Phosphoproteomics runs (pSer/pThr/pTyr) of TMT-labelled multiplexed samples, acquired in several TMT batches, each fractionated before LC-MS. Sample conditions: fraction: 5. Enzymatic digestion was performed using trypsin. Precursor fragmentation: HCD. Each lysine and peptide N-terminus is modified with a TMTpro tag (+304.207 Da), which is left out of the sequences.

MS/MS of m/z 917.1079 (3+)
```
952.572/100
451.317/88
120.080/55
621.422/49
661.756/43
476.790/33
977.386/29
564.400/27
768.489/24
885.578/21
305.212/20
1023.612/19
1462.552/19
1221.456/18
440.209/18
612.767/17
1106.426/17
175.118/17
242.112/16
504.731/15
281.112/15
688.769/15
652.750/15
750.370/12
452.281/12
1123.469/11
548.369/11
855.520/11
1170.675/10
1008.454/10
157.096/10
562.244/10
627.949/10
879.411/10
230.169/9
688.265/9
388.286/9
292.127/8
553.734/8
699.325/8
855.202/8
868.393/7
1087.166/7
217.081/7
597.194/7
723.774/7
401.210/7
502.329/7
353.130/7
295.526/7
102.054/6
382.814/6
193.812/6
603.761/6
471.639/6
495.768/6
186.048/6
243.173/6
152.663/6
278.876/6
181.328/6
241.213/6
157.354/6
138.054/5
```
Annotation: 102.054 imm(E), 120.080 imm(F), 217.081 internal-DT, 292.127 internal-SFG, 305.212 cleaved tag, 451.317 y1, 452.281 b1, 476.790 y6++, 564.400 y2, 621.422 y3, 750.370 b4-H3PO4, 768.489 y4, 855.520 y5, 879.411 b5-H3PO4, 952.572 y6, 977.386 b5, 1008.454 b6-H3PO4, 1023.612 y7, 1106.426 b6, 1123.469 b7-H3PO4, 1170.675 y8, 1221.456 b7, 1462.552 b10-H2O
Candidate peptides:
1. FDS(ph)NEEDTASVFAPSFGLK, 95%
Mass error: -5.9 ppm
Matched intensity: 59%
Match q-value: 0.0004